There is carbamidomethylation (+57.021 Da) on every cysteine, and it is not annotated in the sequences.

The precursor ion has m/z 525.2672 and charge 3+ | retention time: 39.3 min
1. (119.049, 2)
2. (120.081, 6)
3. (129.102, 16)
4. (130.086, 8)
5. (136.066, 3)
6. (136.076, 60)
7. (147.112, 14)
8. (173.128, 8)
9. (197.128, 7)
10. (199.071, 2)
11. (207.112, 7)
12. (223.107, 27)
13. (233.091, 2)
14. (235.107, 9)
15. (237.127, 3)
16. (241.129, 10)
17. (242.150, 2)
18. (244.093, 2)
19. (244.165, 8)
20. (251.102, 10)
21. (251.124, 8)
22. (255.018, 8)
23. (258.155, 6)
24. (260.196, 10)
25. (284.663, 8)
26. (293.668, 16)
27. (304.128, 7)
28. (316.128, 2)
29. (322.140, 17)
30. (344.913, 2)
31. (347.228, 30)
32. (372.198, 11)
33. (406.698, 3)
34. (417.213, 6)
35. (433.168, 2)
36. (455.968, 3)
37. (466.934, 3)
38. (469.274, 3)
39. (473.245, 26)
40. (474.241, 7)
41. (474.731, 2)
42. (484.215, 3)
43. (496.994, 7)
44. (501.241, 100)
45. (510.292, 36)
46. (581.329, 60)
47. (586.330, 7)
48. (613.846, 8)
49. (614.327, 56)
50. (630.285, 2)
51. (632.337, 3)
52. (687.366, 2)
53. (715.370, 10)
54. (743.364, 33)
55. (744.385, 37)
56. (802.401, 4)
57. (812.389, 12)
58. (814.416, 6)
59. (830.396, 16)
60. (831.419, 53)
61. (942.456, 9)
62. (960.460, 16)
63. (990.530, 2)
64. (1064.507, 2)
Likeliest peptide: TRNELESYAYSLK
ID confidence: 99%
PTMs: none; Calculated monoisotopic mass: 1572.7784 Da; Precursor error: +0.9 ppm; Cleavages seen: 11 of 12; Organism: Homo sapiens; Order taken from the database: T1-R2
Peak identities: 501.241 [b4]; 581.329 [y5]; 136.076 [imm. Y]; 614.327 [b5]; 831.419 [y7]; 744.385 [y6]; 510.292 [y4]; 743.364 [b6]; 347.228 [y3]; 223.107 [int. SY-CO]; 473.245 [a4]; 322.140 [int. SYA]; 129.102 [y1-H2O]; 960.460 [y8]; 830.396 [b7]; 147.112 [y1]; 812.389 [b7-H2O]; 372.198 [b3]; 251.102 [int. SY]; 241.129 [b2-NH3]; 715.370 [a6]; 260.196 [y2]; 235.107 [int. YA]; 942.456 [y8-H2O]; 130.086 [y1-NH3]; 251.124 [b4^2]; 207.112 [int. YA-CO]; 304.128 [int. SYA-H2O]; 586.330 [a5]; 258.155 [b2]; 802.401 [a7]; 406.698 [b7-H2O^2]; 484.215 [b4-NH3]; 233.091 [int. SY-H2O]; 244.093 [int. NE]; 1064.507 [b9]

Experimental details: Organism of origin: Homo sapiens. Fragmentation = HCD.